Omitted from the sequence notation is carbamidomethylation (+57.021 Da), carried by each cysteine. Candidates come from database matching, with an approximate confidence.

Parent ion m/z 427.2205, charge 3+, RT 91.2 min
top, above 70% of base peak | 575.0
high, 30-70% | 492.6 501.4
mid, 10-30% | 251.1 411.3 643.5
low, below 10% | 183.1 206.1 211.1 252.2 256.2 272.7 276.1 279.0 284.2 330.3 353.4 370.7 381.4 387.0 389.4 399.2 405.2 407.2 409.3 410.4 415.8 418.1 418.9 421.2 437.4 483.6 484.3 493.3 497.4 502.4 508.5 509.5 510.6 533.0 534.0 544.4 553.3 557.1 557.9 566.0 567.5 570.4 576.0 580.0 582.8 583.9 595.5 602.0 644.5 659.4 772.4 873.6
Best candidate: MFQTLDHFLK - confident, 99%
Mods: none; Chemical formula: C60H90N14O15S; Precursor error: -2.7 ppm; Backbone bonds with an ion: 4 of 9; Protein match: Uncharacterized protein YrdA (yrdA, O07079); Organism: Bacillus subtilis
Peak labels:
  544.4 y4+
  272.7 y4++
  659.4 y5+
  501.4 y8++
  575.0 y9++
  279.0 b2+
  492.6 y8-H2O++
  566.0 y9-H2O++
  251.1 a2+

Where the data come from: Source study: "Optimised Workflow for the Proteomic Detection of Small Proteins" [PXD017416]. Origin (species): Bacillus subtilis subsp. subtilis str. 168. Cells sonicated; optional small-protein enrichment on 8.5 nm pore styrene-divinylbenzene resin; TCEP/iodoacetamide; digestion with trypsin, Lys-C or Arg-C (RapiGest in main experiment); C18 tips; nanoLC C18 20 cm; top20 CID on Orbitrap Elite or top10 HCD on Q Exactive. The sample: strain: 168 trp+; material: cells; extract: trypsin digest; method: LTQ Orbitrap Elite, CID. Protease for the digest: trypsin. The fragments were produced by CID. Fragments were measured at unit resolution, so match them within 0.5 m/z.